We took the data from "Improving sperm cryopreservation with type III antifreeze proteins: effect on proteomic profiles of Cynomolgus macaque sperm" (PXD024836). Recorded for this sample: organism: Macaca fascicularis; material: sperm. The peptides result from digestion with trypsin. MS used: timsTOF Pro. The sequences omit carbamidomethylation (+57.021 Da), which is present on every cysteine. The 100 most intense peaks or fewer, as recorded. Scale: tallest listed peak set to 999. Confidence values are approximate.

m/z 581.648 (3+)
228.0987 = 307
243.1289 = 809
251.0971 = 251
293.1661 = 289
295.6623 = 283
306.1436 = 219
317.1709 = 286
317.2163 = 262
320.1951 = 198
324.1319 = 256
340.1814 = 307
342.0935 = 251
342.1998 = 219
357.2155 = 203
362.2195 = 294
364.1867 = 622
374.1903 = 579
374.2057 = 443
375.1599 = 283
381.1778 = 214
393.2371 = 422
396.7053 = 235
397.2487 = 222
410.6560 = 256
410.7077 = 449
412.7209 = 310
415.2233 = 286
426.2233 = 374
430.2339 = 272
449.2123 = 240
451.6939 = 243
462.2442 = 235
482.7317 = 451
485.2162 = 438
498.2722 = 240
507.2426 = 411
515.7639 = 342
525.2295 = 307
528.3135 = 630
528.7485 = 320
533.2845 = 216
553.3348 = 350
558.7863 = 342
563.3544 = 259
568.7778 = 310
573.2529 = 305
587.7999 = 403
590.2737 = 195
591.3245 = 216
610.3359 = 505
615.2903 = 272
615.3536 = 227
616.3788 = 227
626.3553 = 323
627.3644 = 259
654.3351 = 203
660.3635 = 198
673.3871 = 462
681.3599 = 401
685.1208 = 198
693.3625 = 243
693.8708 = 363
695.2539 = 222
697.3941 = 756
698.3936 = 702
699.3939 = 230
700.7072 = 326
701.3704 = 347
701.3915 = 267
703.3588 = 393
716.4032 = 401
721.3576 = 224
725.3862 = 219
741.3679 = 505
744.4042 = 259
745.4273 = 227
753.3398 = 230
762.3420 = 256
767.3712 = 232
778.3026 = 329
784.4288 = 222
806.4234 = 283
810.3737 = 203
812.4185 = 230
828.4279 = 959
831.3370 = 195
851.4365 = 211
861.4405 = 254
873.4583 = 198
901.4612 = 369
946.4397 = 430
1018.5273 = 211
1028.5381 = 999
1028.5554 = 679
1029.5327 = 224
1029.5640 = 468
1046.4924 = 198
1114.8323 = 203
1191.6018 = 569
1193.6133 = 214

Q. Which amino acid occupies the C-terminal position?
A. K, that is, lysine.

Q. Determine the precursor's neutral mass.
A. Subtract 1.00728 from the m/z and multiply the result by 3: 1741.922 Da.

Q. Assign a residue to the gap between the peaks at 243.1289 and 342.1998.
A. Spacing 99.0709 -> valine (V), residue mass 99.0684.

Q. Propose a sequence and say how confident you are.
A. IEVPLYSLMAQTHLK (99%)

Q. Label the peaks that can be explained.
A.
  243.1289 b2
  342.1998 b3
  397.2487 y3
  587.7999 y10-NH3^2
  626.3553 y5
  627.3644 y5 isotope
  697.3941 y6
  701.3915 y12^2
  784.4288 b7-H2O
  806.4234 y14-H2O^2
  828.4279 y7
  1028.5554 y9
  1029.5640 y9 isotope
  1191.6018 y10

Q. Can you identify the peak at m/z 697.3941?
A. m/z 697.3941, ion y6, the last 6 residues (AQTHLK), charge 1+.